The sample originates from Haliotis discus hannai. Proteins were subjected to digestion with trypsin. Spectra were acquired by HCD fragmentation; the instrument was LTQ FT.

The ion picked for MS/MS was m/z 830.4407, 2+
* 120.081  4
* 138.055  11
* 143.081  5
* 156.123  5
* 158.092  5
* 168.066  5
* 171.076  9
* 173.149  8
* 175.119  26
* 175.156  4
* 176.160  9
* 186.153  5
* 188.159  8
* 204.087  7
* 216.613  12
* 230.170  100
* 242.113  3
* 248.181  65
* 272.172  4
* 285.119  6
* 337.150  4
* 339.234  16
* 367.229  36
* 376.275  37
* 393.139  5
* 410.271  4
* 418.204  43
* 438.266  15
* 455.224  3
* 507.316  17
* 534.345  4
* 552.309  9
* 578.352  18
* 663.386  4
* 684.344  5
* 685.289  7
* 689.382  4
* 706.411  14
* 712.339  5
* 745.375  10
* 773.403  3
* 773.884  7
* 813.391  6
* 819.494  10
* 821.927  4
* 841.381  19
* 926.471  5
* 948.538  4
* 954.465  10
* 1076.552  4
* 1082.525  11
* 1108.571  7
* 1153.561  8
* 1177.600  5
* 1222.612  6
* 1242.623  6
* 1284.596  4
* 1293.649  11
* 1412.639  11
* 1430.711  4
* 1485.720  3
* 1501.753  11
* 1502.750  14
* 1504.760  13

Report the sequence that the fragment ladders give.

For the precursor at m/z 830.4407 in charge state 2+, the neutral mass is 1658.867 Da.

Take water plus a proton (19.018) as the start and read the y series from the C-terminus:
y1 376.275: +357.257 = K(+229.16)
y2 507.316: +131.041 = M
y3 578.352: +71.036 = A
y4 706.411: +128.059 = Q
y5 819.494: +113.083 = L/I
y6 948.538: +129.044 = E
y7 1108.571: +160.033 = C(+57.02)
y8 1222.612: +114.041 = N
y9 1293.649: +71.037 = A
Taking the last y ion from MH+ leaves 366.23 = H with the terminal +229.16

b series from the N-terminal end, starting value H+ (1.007):
b1 367.229: +366.222 = H with the terminal +229.16
b2 438.266: +71.037 = A
b3 552.309: +114.043 = N
b4 712.339: +160.030 = C(+57.02)
b5 841.381: +129.042 = E
b6 954.465: +113.084 = L/I
b7 1082.525: +128.060 = Q
b8 1153.561: +71.036 = A
b9 1284.596: +131.035 = M
From the final b ion to the full peptide (MH+, water subtracted): 357.27 = K(+229.16)

The sequence assigned to this spectrum is (+229.16)-HANC(+57.02)EIQAMK(+229.16), and its computed mass is 1658.864 Da. The ladders do not distinguish L from I.

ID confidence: firm
Peak identities: 376.275: y1; 507.316: y2; 578.352: y3; 706.411: y4; 819.494: y5; 948.538: y6; 1108.571: y7; 1222.612: y8; 1293.649: y9; 367.229: b1; 438.266: b2; 552.309: b3; 712.339: b4; 841.381: b5; 954.465: b6; 1082.525: b7; 1153.561: b8; 1284.596: b9; 689.382: y4-NH3; 339.234: a1; 410.271: a2; 684.344: a4; 813.391: a5; 926.471: a6; 821.927: parent-NH3++; 230.170: whole tag